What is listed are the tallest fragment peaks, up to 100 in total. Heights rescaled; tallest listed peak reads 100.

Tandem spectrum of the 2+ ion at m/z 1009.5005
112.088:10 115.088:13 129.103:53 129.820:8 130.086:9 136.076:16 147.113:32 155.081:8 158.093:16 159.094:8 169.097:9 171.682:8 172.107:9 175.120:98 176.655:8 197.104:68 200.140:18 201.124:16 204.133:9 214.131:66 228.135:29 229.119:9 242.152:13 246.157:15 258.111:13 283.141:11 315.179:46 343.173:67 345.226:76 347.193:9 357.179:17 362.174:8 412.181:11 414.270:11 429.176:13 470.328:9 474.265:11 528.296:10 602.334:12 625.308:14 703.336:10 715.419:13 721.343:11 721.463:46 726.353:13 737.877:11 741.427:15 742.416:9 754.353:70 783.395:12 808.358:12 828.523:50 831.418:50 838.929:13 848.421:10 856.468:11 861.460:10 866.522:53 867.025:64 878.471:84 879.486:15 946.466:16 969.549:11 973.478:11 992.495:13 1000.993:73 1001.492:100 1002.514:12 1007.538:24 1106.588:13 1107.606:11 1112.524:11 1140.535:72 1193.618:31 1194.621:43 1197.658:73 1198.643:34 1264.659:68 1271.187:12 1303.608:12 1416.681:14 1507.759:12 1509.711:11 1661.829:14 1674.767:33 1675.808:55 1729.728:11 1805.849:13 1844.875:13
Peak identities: 175.120 = y1; 246.157 = y2; 345.226 = y3; 474.265 = y4; 602.334 = y5; 715.419 = y6; 878.471 = y7; 1106.588 = y9; 1193.618 = y10; 1264.659 = y11; 1507.759 = y13; 214.131 = b2; 343.173 = b3; 625.308 = b6; 754.353 = b7; 1140.535 = b11; 1303.608 = b12; 1416.681 = b13; 158.093 = y1-NH3; 861.460 = y7-NH3; 197.104 = b2-NH3; 808.358 = b8-NH3; 315.179 = a3; 726.353 = a7; 1000.993 = parent-NH3++; 169.097 = internal PA; 201.124 = internal VE-CO; 229.119 = internal VE; 242.152 = internal LQ; 258.111 = internal QE; 283.141 = internal PAN; 357.179 = internal QEV; 112.088 = R-NH3 immonium; 136.076 = Y immonium; 1001.492 = parent-NH3++ isotope; 1194.621 = y10 isotope
Best hit: GREPANEASVEYLQEVAR - 99%
Precursor error: -0.0 ppm
Bonds covered: 14 of 17
Organism: Homo sapiens
Residues the ladder does not order: G1-R2, P4-A5, V10-E11

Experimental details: Sample from Homo sapiens. Proteolysis was carried out with trypsin. Fragmentation was done with HCD.